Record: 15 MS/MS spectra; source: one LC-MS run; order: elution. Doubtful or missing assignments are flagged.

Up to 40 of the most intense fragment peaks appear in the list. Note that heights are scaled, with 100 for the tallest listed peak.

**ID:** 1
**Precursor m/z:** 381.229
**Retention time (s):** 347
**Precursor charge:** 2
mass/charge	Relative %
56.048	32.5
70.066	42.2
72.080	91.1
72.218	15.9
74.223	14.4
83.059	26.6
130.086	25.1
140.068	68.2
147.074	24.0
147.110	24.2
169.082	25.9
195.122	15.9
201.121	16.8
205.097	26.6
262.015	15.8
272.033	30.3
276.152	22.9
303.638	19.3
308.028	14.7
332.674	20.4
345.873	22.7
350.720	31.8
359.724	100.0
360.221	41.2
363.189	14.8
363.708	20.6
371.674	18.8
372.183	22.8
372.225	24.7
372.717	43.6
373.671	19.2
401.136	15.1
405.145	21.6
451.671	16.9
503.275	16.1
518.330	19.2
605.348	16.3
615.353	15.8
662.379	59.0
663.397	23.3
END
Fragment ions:
mz,ion
72.080,imm V
130.086,y1-NH3
147.110,y1
372.225,parent-H2O^2
372.717,parent-NH3^2
518.330,y4
615.353,b6
662.379,y6
Rank 1: VGSK(+43.01)VTK
Confidence in the match: moderate
Other possibilities: VGSKVTK(+43.01) [very low]
Positional isomers that this scan does not fully resolve.
Observed mass: 760.443 Da

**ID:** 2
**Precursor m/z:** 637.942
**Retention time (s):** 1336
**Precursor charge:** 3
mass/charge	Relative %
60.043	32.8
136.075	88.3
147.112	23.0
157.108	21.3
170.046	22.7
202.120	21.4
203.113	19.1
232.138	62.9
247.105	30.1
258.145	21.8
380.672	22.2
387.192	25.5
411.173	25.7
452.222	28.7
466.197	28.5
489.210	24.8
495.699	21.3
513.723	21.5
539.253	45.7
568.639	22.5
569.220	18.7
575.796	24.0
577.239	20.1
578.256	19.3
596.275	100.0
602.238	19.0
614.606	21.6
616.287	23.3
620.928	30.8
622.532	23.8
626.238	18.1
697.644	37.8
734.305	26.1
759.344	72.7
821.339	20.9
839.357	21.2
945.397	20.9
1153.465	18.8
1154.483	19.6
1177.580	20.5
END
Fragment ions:
mz,ion
60.043,imm S
136.075,imm Y
157.108,y1-H2O
232.138,y2
411.173,b7-H2O^2
452.222,y4
539.253,y5
577.239,b10^2
578.256,y6-H2O
596.275,y6
734.305,b6-H2O
759.344,y7
821.339,b7-H2O
945.397,y9
1153.465,b10
Rank 1: KN(+0.98)EYESSQGEYGSGYGR
Confidence in the match: moderate
Other possibilities: KNEYESSQ(+0.98)GEYGSGYGR [very low]; KNEYESSQGEYGSGYGR selected as M+1 [very low]
Observed mass: 1910.804 Da

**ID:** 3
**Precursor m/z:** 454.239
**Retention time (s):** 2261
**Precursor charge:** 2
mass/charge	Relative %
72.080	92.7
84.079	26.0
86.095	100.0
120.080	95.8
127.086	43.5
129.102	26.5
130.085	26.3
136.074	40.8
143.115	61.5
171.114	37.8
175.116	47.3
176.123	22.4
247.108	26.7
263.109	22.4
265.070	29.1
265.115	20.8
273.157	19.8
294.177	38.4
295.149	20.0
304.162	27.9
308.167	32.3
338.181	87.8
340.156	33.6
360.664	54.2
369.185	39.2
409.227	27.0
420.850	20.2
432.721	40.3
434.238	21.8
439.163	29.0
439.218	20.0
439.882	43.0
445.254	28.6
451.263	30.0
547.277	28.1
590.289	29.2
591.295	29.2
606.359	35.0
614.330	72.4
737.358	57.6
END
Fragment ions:
mz,ion
86.095,imm L/I
120.080,imm F
143.115,a2
171.114,b2
175.116,y1
304.162,y2
360.664,y5-NH3^2
369.185,y5^2
590.289,y4
737.358,y5
Rank 1: GLFDK(+43.01)ER
Confidence in the match: moderate
Observed mass: 906.463 Da

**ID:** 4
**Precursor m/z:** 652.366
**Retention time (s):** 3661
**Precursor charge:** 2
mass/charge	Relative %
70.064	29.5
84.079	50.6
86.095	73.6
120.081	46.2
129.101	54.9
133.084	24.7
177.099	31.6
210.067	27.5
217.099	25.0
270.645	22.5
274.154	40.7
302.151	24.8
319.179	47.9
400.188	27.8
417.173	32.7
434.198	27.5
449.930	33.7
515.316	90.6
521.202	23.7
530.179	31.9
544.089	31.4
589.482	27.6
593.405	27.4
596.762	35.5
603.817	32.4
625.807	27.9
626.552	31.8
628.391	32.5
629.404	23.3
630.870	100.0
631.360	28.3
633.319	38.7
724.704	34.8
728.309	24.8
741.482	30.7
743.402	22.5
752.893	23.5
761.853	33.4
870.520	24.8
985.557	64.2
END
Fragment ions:
mz,ion
70.064,imm P
84.079,imm K-NH3
86.095,imm L/I
120.081,imm F
129.101,y1-H2O
302.151,b2-NH3
319.179,b2
417.173,b3-NH3
434.198,b3
515.316,y5
628.391,y6
741.482,y7
870.520,y8
985.557,y9
Rank 1: FK(+43.01)DEIIPVATK
Confidence in the match: high
Observed mass: 1302.717 Da

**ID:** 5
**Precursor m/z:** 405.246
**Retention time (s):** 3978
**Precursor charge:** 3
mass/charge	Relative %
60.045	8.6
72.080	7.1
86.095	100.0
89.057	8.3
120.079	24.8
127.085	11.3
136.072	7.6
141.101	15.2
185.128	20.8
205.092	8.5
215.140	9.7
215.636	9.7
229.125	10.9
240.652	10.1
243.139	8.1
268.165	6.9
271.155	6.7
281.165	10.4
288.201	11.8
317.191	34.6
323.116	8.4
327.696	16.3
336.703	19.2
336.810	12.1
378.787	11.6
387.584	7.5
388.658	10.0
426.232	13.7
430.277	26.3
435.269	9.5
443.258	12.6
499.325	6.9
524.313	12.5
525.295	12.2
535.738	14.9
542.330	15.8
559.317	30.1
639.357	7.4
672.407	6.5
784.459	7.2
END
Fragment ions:
mz,ion
72.080,imm V
86.095,imm L/I
185.128,LA internal
229.125,y2-NH3
271.155,y5-H2O^2
317.191,y3
327.696,y6-H2O^2
336.703,y6^2
426.232,b4-NH3
430.277,y4
443.258,b4
524.313,b5-H2O
525.295,b5-NH3
542.330,b5
559.317,y5
672.407,y6
784.459,b7
Rank 1: (+43.01)-TGKIVLELAAR
Confidence in the match: low
Other possibilities: TGK(+43.01)IVLELAAR [very low]
Positional isomers that this scan does not fully resolve.
Observed mass: 1212.716 Da

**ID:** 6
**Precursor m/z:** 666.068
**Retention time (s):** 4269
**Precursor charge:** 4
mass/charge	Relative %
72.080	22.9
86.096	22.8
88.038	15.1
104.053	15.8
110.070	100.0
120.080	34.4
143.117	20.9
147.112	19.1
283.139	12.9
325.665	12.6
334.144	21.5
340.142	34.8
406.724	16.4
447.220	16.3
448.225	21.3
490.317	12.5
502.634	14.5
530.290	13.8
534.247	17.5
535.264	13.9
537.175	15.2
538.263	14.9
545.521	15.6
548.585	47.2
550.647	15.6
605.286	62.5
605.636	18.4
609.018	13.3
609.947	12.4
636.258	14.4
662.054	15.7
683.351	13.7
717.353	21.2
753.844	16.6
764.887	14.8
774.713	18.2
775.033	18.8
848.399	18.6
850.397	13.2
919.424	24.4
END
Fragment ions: no ion series assigned
Rank 1: unassigned
Observed mass: 2660.243 Da

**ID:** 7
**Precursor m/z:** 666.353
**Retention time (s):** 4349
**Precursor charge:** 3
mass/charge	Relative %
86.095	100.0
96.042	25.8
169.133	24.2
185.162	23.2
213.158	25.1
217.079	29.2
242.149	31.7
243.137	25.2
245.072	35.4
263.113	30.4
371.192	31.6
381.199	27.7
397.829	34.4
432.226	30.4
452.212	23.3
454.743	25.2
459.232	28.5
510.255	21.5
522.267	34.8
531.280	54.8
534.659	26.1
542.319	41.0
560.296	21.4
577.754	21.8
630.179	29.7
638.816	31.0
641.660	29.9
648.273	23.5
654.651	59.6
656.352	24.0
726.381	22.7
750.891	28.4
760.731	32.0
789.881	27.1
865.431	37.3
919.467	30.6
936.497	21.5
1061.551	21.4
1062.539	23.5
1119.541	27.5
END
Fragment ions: no ion series assigned
Rank 1: no peptide assigned
Observed mass: 1996.037 Da

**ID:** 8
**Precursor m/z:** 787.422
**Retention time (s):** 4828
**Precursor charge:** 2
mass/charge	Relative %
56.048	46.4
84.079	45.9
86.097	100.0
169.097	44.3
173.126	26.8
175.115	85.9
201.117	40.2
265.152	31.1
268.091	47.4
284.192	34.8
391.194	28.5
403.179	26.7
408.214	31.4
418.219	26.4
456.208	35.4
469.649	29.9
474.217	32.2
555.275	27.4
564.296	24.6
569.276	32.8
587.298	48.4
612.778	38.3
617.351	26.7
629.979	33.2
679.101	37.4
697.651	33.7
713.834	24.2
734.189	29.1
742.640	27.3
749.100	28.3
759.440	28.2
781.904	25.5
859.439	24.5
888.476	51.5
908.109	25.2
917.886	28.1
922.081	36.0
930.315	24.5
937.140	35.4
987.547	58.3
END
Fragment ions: no ion series assigned
Rank 1: none found
Observed mass: 1572.829 Da

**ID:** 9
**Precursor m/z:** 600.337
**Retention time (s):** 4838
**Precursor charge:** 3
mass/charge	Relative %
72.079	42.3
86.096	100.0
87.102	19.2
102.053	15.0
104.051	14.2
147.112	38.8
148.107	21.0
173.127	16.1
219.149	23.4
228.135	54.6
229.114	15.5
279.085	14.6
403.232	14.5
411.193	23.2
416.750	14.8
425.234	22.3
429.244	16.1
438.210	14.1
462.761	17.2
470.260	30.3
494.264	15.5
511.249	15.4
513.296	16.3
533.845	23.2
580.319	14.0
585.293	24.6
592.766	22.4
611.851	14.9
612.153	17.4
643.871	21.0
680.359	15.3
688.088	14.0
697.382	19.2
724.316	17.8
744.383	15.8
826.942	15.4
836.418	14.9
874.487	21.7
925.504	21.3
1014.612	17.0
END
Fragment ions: no ion series assigned
Rank 1: unidentified
Observed mass: 1797.989 Da

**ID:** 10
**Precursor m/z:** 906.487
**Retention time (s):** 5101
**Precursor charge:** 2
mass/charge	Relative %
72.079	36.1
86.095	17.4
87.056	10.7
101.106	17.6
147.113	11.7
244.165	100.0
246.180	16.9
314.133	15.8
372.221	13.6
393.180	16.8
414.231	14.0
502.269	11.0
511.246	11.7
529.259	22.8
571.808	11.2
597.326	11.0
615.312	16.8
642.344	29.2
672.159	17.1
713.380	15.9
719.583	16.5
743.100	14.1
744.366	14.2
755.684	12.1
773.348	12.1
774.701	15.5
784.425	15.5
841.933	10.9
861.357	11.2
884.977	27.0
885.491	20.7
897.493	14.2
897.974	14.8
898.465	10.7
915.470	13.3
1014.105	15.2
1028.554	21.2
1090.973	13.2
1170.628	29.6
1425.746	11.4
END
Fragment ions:
mz,ion
86.095,imm L/I
101.106,imm K
147.113,y1
244.165,y2
372.221,y3
414.231,IK(+43.01)E internal
511.246,b6-H2O
529.259,b6
642.344,b7
713.380,b8
744.366,y6
784.425,b9
897.493,b10
897.974,parent-NH3^2
915.470,y7
1028.554,y8
1170.628,y10
Rank 1: LGESAAIAAIK(+43.01)EWGQPK
Confidence in the match: low
Other possibilities: LGESAAIAALK(+43.01)EWGQPK [low]
The sequence fits with Ile and with Leu.
Observed mass: 1810.959 Da

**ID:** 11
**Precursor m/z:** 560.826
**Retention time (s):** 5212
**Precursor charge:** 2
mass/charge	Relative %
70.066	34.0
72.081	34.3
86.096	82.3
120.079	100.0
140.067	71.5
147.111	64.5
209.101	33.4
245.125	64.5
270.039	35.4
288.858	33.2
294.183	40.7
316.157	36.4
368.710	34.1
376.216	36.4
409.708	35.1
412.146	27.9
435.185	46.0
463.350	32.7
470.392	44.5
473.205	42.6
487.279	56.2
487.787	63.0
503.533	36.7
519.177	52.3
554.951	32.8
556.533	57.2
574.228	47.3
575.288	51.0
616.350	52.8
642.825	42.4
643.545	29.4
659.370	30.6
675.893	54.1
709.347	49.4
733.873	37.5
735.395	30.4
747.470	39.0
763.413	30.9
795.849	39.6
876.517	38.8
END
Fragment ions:
mz,ion
70.066,imm P
72.081,imm V
86.096,imm L/I
120.079,imm F
147.111,y1
245.125,b2
294.183,y2
487.279,y8^2
747.470,y6
876.517,y7
Rank 1: FPELVLQFK
Confidence in the match: high
Observed mass: 1119.637 Da

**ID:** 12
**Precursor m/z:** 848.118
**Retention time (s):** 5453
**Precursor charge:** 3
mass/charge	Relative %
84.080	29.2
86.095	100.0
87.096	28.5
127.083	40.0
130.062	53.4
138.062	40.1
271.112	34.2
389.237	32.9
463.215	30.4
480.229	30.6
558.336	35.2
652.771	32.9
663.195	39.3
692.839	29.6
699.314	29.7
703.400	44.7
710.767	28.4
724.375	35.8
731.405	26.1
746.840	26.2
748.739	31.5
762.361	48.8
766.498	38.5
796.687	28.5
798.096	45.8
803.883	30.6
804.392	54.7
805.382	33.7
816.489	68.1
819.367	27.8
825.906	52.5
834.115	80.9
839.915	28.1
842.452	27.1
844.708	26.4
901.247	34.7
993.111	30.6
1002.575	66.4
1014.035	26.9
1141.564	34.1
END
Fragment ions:
mz,ion
84.080,imm K-NH3
86.095,imm L/I
389.237,y3
558.336,y10^2
703.400,y6
762.361,b13-NH3^2
805.382,b14-H2O^2
816.489,y7
842.452,parent-NH3^3
1002.575,y9
1141.564,b10
Rank 1: LAHLYEIGEDK(+43.01)DLSVLTNVELK
Confidence in the match: low
Observed mass: 2541.332 Da

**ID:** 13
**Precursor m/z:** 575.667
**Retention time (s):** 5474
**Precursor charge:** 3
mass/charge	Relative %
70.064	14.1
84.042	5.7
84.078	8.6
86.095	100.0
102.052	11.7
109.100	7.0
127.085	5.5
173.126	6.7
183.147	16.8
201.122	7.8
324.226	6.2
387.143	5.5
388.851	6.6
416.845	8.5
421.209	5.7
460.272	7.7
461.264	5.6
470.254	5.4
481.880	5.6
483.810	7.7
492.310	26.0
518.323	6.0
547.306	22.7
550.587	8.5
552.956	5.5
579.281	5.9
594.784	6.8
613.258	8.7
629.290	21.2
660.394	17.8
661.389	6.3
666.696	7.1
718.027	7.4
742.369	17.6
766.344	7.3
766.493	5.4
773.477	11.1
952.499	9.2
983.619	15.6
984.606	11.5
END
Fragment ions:
mz,ion
70.064,imm P
86.095,imm L/I
201.122,LS internal
324.226,LPL internal
460.272,y4
492.310,y9^2
547.306,y5
629.290,b5
660.394,y6
742.369,b6
773.477,y7
952.499,b8
983.619,y9
Rank 1: K(+43.01)AEQELPLILSAELK
Confidence in the match: very low
Other possibilities: (+43.01)-KAEQELPLILSAELK [very low]
Positional isomers that this scan does not fully resolve.
Observed mass: 1723.979 Da

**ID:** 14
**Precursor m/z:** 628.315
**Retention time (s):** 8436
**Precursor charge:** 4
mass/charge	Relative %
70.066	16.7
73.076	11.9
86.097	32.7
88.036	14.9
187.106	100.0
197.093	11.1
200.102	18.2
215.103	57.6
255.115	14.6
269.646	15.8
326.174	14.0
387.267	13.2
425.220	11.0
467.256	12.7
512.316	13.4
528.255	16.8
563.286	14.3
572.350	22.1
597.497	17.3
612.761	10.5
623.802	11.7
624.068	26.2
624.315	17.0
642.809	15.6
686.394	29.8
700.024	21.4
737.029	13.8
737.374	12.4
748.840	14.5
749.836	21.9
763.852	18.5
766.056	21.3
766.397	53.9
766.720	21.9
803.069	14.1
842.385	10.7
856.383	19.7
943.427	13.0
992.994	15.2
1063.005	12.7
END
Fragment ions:
mz,ion
86.097,imm L/I
187.106,a2
197.093,b2-H2O
215.103,b2
387.267,y3
572.350,y5
623.802,parent-H2O^4
624.068,parent-NH3^4
624.315,parent-NH3^4 M+1
686.394,y6
748.840,y13^2
Rank 1: DVAQLVGFLATDAGEWINGQIVR and a calcium ion in place of two protons (+37.947 Da), position not fixed by the fragments
Confidence in the match: low
Observed mass: 2509.231 Da

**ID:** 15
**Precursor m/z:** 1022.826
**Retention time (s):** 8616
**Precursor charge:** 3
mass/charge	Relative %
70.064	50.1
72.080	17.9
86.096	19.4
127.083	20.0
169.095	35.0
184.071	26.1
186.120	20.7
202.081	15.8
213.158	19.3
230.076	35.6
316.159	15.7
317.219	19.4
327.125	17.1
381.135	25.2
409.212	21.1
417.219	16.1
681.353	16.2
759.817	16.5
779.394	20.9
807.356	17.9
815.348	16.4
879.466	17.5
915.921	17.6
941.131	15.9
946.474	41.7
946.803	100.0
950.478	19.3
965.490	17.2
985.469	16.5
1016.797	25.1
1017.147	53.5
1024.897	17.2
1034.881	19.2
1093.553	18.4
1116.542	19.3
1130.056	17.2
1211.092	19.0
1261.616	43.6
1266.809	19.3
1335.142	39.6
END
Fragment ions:
mz,ion
70.064,imm P
72.080,imm V
86.096,imm L/I
202.081,a2
213.158,VL internal
230.076,b2
327.125,b3
381.135,b4-NH3
409.212,y3
779.394,y6
965.490,y8
1017.147,parent-NH3^3
1093.553,y9
1211.092,y21^2
1261.616,y22^2
1335.142,y23^2
Rank 1: NDPAFTYEETVQTAISALQSVLQEDFK + a sodium ion in place of a proton (+21.982 Da) (site open)
Confidence in the match: low
Observed mass: 3065.456 Da

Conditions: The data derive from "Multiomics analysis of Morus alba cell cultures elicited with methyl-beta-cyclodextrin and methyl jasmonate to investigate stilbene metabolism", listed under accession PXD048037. The biological material was derived from Morus alba. Protein cleavage by trypsin. Mass spectrometer 6550 iFunnel Q-TOF LC/MS, fragmentation CID.